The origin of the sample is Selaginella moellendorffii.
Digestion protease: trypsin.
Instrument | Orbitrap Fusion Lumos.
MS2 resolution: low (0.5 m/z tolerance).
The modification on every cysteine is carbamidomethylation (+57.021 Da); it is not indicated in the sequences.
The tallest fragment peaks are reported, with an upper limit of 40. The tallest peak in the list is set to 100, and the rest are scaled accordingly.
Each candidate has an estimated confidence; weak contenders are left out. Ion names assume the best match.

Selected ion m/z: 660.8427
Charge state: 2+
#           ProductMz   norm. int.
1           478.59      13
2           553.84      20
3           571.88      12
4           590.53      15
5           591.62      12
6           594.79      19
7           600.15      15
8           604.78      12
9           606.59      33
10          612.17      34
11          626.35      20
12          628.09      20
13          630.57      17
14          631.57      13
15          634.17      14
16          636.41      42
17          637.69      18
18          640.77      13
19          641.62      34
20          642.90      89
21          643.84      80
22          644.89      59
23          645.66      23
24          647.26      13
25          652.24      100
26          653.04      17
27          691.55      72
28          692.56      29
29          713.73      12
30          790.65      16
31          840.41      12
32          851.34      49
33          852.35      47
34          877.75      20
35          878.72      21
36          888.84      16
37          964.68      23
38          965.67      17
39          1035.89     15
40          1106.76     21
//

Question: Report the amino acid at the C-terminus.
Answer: The residue is arginine (R).

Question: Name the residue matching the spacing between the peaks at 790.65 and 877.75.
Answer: The residue matching the gap of 87.10 is serine (S), residue mass 87.03.

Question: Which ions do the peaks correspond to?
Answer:
m/z 590.53: y5
m/z 691.55: y6
m/z 790.65: y7
m/z 877.75: y8
m/z 964.68: y9
m/z 1106.76: y11
m/z 604.78: y12 2+
m/z 630.57: b7
m/z 652.24: parent-H2O 2+
m/z 692.56: y6 13C
m/z 965.67: y9 13C

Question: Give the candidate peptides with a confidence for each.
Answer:
- LTAASSVTSEAQR (firm, 99%)

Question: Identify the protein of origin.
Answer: PsbP C-terminal domain-containing protein (SELMODRAFT_405914, D8R030), residues 177 to 189 (not unique: other genes encoding it, 1).